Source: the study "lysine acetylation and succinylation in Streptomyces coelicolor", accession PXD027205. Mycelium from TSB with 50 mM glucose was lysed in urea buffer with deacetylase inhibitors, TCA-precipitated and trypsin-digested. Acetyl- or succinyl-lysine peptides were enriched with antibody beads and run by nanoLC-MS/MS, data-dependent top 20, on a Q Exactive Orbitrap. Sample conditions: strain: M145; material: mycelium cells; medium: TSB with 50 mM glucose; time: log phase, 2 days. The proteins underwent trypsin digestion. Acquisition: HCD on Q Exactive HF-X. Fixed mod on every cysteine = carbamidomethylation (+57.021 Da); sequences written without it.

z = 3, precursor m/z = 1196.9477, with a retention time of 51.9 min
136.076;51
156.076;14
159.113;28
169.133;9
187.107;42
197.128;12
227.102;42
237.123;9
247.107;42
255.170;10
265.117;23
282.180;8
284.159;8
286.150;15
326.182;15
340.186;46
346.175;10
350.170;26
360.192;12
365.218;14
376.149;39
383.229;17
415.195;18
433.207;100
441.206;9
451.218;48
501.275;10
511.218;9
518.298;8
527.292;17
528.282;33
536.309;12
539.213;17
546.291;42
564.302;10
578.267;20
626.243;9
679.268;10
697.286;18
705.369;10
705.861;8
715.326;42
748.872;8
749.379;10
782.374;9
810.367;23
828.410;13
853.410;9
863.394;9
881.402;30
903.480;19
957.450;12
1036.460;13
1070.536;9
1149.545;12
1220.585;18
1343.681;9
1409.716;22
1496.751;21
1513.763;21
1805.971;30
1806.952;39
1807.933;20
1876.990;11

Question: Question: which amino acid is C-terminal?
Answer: Residue: histidine (H).

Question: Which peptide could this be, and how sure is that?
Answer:
* SVYTLPELPYDYSALAPVISPEIIELHHDK[Acetyl]H (confident)

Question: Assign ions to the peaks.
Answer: 136.076 is imm Y, 156.076 is y1+, 159.113 is a2+, 169.133 is internal PV-CO, 187.107 is b2+, 197.128 is internal PV, 227.102 is internal PE, 237.123 is internal YT-CO, 247.107 is internal YT-H2O, 265.117 is internal YT, 282.180 is internal LAP, 326.182 is y2+, 340.186 is internal LPE, 350.170 is b3+, 376.149 is internal PYD, 433.207 is b4-H2O+, 441.206 is y3+, 451.218 is b4+, 536.309 is a5+, 539.213 is internal PYDY, 546.291 is b5-H2O+, 564.302 is b5+, 578.267 is y4+, 626.243 is internal PYDYS, 697.286 is internal PYDYSA, 715.326 is y5+, 748.872 is y12++, 749.379 is y12++ isotope, 828.410 is y6+, 903.480 is b8+, 957.450 is y7+, 1070.536 is y8+, 1343.681 is y23++, 1409.716 is y11+, 1496.751 is y12+, 1876.990 is y16+

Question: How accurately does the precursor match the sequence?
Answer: The calculated m/z equals 1196.9469; accordingly, the error equals +0.7 ppm.

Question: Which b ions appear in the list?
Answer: b2, b3, b4, b5 and b8.